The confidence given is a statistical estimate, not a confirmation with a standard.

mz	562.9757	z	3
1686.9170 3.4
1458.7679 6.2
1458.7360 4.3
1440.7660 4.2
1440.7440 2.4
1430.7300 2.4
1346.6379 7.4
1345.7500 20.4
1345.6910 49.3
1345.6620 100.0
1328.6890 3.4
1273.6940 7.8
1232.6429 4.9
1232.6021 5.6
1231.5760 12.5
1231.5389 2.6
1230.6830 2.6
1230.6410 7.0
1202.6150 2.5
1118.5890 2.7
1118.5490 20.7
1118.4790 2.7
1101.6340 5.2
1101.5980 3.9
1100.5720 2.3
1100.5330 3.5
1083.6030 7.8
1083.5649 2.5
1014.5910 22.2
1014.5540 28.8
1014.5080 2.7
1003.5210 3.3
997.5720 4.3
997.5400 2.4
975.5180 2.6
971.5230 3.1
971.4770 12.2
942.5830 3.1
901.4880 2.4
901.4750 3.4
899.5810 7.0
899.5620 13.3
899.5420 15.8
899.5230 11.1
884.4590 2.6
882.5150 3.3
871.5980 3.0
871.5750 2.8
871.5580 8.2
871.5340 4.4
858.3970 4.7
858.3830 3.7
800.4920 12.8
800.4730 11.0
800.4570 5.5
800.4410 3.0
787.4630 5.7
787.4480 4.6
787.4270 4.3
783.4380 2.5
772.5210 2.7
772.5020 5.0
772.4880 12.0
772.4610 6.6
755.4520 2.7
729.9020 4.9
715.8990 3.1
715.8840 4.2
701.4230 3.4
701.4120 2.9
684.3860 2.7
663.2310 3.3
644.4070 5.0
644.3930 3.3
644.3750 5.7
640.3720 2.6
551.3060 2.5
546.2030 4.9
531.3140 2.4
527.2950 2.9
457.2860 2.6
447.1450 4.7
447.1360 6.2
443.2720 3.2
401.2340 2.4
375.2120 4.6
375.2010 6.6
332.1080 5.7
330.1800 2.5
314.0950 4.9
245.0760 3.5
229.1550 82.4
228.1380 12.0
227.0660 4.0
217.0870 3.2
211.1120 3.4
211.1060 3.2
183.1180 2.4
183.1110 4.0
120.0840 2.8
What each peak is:
  211.1060 b2-NH3
  228.1380 b2
  229.1550 y2
  332.1080 DSE internal
  375.2010 b3
  447.1360 DSED internal
  551.3060 b10++
  644.3930 b5
  684.3860 b6-NH3
  701.4120 b6
  772.4880 a7
  783.4380 b7-NH3
  787.4270 y14++
  800.4730 b7
  882.5150 b8-NH3
  899.5420 b8
  997.5400 b9-NH3
  1014.5910 b9
  1083.6030 b10-H2O
  1101.5980 b10
  1230.6410 b11
  1345.6620 b12
  1440.7440 b13-H2O
  1458.7679 b13
  1686.9170 p
Call: LNFIRGVVDSEDLPL (prob. 0.99)
Modifications: none; Formula: C76H123N19O24; Theoretical neutral mass: 1685.8988 Da; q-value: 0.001

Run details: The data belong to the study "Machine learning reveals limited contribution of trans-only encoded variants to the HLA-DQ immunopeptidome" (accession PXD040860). Taxon: Homo sapiens. Recorded for this sample: run type: fraction series; strain: IHW09063; material: HLA-homozygous B lymphoblastoid cells; medium: RPMI with 15% fetal bovine serum and sodium pyruvate; extract: HLA-DQ-bound peptides (SPVL3 antibody affinity eluate); fraction: RP-HPLC fraction 26. Enzyme: none (no digestion step). Note that the instrument was TripleTOF 5600.